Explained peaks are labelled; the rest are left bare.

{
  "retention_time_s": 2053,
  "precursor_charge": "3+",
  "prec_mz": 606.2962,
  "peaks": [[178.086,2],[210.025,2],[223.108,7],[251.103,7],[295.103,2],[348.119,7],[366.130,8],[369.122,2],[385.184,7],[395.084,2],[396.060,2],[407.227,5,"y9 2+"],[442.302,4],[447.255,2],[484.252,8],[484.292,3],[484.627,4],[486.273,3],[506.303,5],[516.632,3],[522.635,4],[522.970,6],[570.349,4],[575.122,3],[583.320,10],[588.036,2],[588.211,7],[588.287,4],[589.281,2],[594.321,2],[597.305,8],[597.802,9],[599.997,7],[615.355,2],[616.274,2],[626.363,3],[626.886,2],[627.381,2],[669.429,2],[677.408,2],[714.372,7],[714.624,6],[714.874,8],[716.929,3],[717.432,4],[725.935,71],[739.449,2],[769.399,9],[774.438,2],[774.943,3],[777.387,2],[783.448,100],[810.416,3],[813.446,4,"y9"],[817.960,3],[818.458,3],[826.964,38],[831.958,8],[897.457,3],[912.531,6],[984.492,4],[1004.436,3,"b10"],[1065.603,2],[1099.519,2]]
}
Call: GLMGDTSDNIPGVAGVGEK, low, 60%
Observed mass: 1815.867 Da

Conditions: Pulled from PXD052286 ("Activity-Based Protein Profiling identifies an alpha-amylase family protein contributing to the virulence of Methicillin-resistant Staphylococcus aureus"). Organism of origin: Staphylococcus aureus. Conditions of this sample: strain: USA300 JE2; material: cells; medium: tryptic soy agar with 100 mM MgCl2; time: 24 h growth; extract: streptavidin enrichment of probe-labelled proteins. The digestion used trypsin. Instrument: LTQ Orbitrap, CID.